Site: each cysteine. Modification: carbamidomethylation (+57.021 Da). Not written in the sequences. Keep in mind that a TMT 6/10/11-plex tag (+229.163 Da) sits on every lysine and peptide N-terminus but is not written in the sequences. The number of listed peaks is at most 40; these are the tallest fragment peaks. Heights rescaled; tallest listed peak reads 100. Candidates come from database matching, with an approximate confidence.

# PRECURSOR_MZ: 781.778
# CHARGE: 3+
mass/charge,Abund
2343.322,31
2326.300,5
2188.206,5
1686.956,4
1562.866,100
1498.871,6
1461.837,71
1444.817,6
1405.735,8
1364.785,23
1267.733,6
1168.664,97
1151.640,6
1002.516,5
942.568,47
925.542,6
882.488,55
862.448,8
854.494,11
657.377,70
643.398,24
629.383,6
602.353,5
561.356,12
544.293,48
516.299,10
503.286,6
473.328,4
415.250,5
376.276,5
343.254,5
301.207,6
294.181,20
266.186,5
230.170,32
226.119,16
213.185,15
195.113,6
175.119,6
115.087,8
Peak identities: 175.119 is y1, 942.568 is y7, 1168.664 is y9, 1267.733 is y10, 1364.785 is y11, 1461.837 is y12, 1686.956 is y14, 301.207 is b1, 415.250 is b2, 544.293 is b3, 657.377 is b4, 882.488 is b6, 925.542 is y7-NH3, 1151.640 is y9-NH3, 1444.817 is y12-NH3, 516.299 is a3, 629.383 is a4, 854.494 is a6, 2343.322 is parent, 195.113 is int PP, 226.119 is int PQ, 294.181 is int PPV, 230.170 is cleaved tag
Best match: ANELPQPPVPEPANAGKR 0.99
Mods: only the fixed ones | Molecular formula: C98[13C]8H173N27[15N]2O30 | Protein match: General transcription factor II-I (GTF2I, P78347) | Residues: 327-344

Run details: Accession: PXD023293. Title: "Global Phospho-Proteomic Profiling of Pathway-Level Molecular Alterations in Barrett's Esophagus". In terms of species, the sample is from Homo sapiens. The sample: material: esophageal biopsy; multiplexed: Barrett's esophagus, paired adjacent normal and non-Barrett's control biopsies. The peptides result from digestion with trypsin. MS/MS acquired on Q Exactive HF-X. Where isotope peaks gave a fragment's charge, it was converted to its singly charged m/z.